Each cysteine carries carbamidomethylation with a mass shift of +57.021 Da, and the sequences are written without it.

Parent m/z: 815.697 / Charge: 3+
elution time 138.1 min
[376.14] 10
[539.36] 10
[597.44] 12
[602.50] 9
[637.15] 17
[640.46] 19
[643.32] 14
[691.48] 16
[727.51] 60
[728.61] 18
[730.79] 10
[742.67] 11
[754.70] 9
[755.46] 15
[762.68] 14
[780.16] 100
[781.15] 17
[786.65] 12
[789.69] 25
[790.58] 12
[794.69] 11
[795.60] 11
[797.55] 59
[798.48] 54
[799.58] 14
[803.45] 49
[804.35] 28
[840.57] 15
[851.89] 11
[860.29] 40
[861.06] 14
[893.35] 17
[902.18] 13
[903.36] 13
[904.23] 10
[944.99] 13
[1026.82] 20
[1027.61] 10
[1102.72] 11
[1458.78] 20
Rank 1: (+27.99)-FGSYCPTTCGIADFLSTYQTK
Confidence: 30%
Other candidates: FGS(+27.99)YCPTTCGIADFLSTYQTK (confidence 5%)
Annotated peaks, taking the likeliest candidate:
[376.14] 10 [?]
[539.36] 10 [y4]
[597.44] 12 [?]
[602.50] 9 [?]
[637.15] 17 [b11 2+]
[640.46] 19 [y5]
[643.32] 14 [b5]
[691.48] 16 [?]
[727.51] 60 [y6]
[728.61] 18 [y6 isotope]
[730.79] 10 [?]
[742.67] 11 [?]
[754.70] 9 [?]
[755.46] 15 [?]
[762.68] 14 [?]
[780.16] 100 [?]
[781.15] 17 [?]
[786.65] 12 [?]
[789.69] 25 [?]
[790.58] 12 [?]
[794.69] 11 [?]
[795.60] 11 [?]
[797.55] 59 [?]
[798.48] 54 [?]
[799.58] 14 [?]
[803.45] 49 [?]
[804.35] 28 [?]
[840.57] 15 [y7]
[851.89] 11 [?]
[860.29] 40 [b15 2+]
[861.06] 14 [?]
[893.35] 17 [?]
[902.18] 13 [y16 2+]
[903.36] 13 [?]
[904.23] 10 [?]
[944.99] 13 [b17-H2O 2+]
[1026.82] 20 [b18-H2O 2+]
[1027.61] 10 [?]
[1102.72] 11 [y9]
[1458.78] 20 [b13]

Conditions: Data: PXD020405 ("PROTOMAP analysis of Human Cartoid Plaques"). The sample comes from Homo sapiens. Experimental condition: material: carotid atherosclerotic plaque tissue; clinical group: carotid atherosclerosis; method: SDS-PAGE in-gel tryptic digest, label-free LC-MS/MS; fraction: gel band 1. Protease used: trypsin. Precursor fragmentation: CID. Expect fragment mass errors of up to 0.5 m/z.